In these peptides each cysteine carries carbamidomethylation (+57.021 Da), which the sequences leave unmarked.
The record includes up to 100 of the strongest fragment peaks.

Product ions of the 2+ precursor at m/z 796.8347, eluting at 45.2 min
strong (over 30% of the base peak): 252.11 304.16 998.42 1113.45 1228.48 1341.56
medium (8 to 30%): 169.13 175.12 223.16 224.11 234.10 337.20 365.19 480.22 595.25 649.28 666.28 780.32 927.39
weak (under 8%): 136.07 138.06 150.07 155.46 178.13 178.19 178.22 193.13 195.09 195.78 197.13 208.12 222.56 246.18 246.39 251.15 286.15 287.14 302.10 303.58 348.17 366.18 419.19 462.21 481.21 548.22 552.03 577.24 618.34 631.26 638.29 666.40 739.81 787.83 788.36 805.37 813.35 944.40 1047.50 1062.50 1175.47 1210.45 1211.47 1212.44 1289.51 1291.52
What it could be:
- GGHIN[Deamidated]DAFMTEDER	99%
Modifications: deamidation on N5 | Calculated monoisotopic mass: 1591.6573 Da | Precursor error: -1.5 ppm | Intensity explained: 85% | Bond coverage: 12 of 13 | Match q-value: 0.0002 | From protein: Collectrin (CLTRN, Q9HBJ8) | Residues: 205-218 | Organism: Homo sapiens
Assigned peaks: 175.12 (y1 +R); 304.16 (y2 +E); 419.19 (y3 +D); 548.22 (y4 +E); 649.28 (y5 +T); 780.32 (y6 +M); 927.39 (y7 +F); 998.42 (y8 +A); 1113.45 (y9 +D); 1228.48 (y10 +N[Deamidated]); 1341.56 (y11 +I); 739.81 (y12++ +H); 252.11 (b3 +GGH); 365.19 (b4 +I); 480.22 (b5 +N[Deamidated]); 595.25 (b6 +D); 666.28 (b7 +A); 813.35 (b8 +F); 944.40 (b9 +M); 1289.51 (b12 +TED); 286.15 (y2-H2O); 287.14 (y2-NH3); 631.26 (y5-H2O); 234.10 (b3-H2O); 462.21 (b5-H2O); 577.24 (b6-H2O); 224.11 (a3); 337.20 (a4); 638.29 (a7); 787.83 (precursor-H2O++); 195.09 (internal-GH); 223.16 (internal-HI-CO); 251.15 (internal-HI); 302.10 (internal-N[Deamidated]DA)

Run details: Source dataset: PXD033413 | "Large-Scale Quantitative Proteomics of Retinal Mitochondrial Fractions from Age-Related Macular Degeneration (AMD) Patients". The sample derives from Homo sapiens. Sample details: material: retinal pigment epithelium, organelle-enriched fraction; clinical group: early AMD (Minnesota Grading System stage 2). The peptides come from proteins digested with trypsin. Data were collected on Orbitrap Fusion Lumos.